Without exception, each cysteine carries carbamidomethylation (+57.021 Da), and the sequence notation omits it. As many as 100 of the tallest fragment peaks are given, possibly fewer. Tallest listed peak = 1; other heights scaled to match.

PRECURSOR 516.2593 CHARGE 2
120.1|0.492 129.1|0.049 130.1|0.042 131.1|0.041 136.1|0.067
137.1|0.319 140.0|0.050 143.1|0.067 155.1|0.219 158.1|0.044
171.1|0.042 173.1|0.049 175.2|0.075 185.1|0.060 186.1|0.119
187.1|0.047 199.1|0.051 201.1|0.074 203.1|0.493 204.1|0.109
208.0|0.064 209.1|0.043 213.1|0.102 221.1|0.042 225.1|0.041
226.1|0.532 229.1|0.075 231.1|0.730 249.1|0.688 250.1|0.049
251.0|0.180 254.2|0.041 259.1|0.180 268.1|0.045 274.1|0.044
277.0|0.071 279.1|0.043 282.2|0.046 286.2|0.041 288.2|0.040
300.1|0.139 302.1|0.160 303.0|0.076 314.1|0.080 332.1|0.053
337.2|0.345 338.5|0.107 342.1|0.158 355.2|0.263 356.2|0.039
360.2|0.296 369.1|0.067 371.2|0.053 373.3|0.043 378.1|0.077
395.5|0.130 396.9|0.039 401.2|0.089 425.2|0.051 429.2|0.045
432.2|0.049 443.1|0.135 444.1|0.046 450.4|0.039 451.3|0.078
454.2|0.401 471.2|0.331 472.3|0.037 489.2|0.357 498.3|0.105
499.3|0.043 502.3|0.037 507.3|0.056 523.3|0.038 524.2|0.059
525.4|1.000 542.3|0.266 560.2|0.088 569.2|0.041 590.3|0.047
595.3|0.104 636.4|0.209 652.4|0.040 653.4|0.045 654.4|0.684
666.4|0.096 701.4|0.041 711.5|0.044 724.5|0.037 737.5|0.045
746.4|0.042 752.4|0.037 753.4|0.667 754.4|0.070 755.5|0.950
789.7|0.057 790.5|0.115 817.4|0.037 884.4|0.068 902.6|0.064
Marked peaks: 155.1 (y1+) | 226.1 (y2+) | 355.2 (y3+) | 454.2 (y4+) | 525.4 (y5+) | 654.4 (y6+) | 755.5 (y7+) | 277.0 (b2+) | 137.1 (y1-H2O+) | 337.2 (y3-H2O+) | 636.4 (y6-H2O+) | 737.5 (y7-H2O+) | 884.4 (y8-H2O+) | 259.1 (b2-H2O+) | 360.2 (b3-H2O+) | 489.2 (b4-H2O+) | 560.2 (b5-H2O+) | 249.1 (a2+) | 120.1 (imm F) | 356.2 (y3+ iso1)
Sequence: EFTEAVEAK[+8.0142], almost certain
Modified residues: a heavy SILAC label on K9
Elemental formula: C39[13C]6H70N8[15N]2O17
Mass error: -2.1 ppm
Explained intensity: 50%
Bond coverage: 7 of 8
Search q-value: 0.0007
Precursor neutral mass: 1030.504 Da

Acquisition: organism=Homo sapiens. The study maps the human mitochondrial TOM complex interactome and identifies TRABD as a new interactor. In this dataset, HEK293 cells were treated with TRABD siRNA or non-targeting siRNA, SILAC labelled, and lysates were mixed to measure the effect of TRABD knockdown on the cellular proteome, in four biological replicates with a label switch. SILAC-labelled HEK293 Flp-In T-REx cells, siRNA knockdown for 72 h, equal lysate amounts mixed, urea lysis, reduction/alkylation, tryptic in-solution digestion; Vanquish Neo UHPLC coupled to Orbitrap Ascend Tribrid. Recorded for this sample: strain: HEK293 Flp-In T-REx; material: whole cell lysate; medium: SILAC DMEM high glucose with 10% dialyzed FBS; time: 72 h after siRNA transfection; silac mix: TRABD siRNA versus non-targeting siRNA. The peptides come from proteins digested with trypsin. These are HCD spectra acquired on Orbitrap Ascend. MS2 resolution: low (0.5 m/z tolerance).